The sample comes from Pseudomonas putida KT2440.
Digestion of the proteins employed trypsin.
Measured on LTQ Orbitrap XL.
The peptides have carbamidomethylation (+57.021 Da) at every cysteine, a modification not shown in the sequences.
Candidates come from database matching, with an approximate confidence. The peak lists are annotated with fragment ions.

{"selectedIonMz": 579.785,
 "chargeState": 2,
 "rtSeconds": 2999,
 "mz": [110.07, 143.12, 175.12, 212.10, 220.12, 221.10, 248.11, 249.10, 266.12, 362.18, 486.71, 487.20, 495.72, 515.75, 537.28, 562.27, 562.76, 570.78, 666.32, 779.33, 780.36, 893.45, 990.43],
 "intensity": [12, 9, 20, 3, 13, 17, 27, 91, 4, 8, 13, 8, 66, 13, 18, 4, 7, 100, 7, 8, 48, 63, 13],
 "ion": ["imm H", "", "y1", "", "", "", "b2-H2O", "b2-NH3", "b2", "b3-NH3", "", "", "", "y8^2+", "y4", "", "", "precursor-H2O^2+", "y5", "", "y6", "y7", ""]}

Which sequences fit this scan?
QHLNESQFR (high)